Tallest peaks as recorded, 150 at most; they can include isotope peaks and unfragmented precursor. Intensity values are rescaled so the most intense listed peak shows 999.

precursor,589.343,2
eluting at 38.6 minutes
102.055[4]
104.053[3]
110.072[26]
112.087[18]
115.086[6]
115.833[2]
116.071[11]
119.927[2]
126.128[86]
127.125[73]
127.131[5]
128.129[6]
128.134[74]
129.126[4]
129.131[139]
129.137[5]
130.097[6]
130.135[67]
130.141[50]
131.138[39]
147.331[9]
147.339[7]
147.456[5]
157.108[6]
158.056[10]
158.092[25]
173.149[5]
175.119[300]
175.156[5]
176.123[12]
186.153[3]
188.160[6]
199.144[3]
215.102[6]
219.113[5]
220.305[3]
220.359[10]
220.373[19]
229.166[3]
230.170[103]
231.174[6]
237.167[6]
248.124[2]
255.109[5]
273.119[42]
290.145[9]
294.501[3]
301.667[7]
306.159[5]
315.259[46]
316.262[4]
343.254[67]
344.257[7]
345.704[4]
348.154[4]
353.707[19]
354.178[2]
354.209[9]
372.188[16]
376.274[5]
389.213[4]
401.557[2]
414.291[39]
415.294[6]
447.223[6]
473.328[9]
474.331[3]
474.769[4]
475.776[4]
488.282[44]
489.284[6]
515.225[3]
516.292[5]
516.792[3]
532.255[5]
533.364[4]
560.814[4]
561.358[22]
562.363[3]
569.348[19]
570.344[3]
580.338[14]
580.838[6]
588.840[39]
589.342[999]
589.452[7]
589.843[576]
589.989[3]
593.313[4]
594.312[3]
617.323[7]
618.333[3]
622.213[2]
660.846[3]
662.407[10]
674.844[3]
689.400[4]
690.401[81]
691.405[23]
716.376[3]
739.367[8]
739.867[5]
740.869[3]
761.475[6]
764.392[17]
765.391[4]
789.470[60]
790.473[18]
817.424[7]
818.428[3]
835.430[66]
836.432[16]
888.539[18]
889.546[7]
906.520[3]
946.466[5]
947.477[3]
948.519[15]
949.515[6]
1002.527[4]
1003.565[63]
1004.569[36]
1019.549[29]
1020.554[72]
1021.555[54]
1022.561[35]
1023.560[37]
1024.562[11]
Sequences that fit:
#1 (tmt)-IAFEVVDR (confidence 0.99)
Formula: C51[13C]4H89N12[15N]O15
Monoisotopic mass: 1176.6706 Da
Intensity explained: 84%
Bond coverage: 7 of 7
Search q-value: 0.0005
Protein match: Acetoin utilization protein (DQK91_17245, A0A6P1ZGC8)
Position in protein: 146-153
Taxon: Oceanidesulfovibrio marinus
Assigned peaks:
102.055,immonium E
112.087,immonium R-NH3
126.128,reporter
127.125,reporter
127.131,reporter
128.129,reporter
128.134,reporter
129.126,reporter
129.131,reporter
129.137,reporter
130.135,reporter
130.141,reporter
131.138,reporter
157.108,y1-H2O
158.092,y1-NH3
175.119,y1
176.123,y1 iso1
199.144,internal VV
215.102,internal VD
219.113,internal AF
230.170,cleaved tag
231.174,cleaved tag iso1
273.119,y2-NH3
290.145,y2
315.259,a1
316.262,a1 iso1
343.254,b1
344.257,b1 iso1
348.154,internal AFE
372.188,y3-NH3
389.213,y3
414.291,b2
415.294,b2 iso1
447.223,internal AFEV
488.282,y4
489.284,y4 iso1
533.364,a3
561.358,b3
562.363,b3 iso1
580.338,p-H2O++
580.838,p-H2O++ iso1
589.342,p++
589.843,p++ iso1
617.323,y5
662.407,a4
690.401,b4
691.405,b4 iso1
761.475,a5
764.392,y6
765.391,y6 iso1
789.470,b5
790.473,b5 iso1
817.424,y7-H2O
818.428,y7-H2O iso1
835.430,y7
836.432,y7 iso1
888.539,b6
889.546,b6 iso1
1003.565,b7
1004.569,b7 iso1
Probably mixed in: (tmt)-IPEHLETALPEMR (3+), giving y2 306.159, y4 532.255, b3 569.348, y6 716.376, y8 946.466

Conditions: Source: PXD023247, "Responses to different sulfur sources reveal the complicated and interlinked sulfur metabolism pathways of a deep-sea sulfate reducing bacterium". The sample material stems from Oceanidesulfovibrio marinus. Experimental condition: run type: fraction series; strain: CS1; material: cells. Digestion protease: trypsin. Fragmentation by HCD; spectra measured on Q Exactive Plus.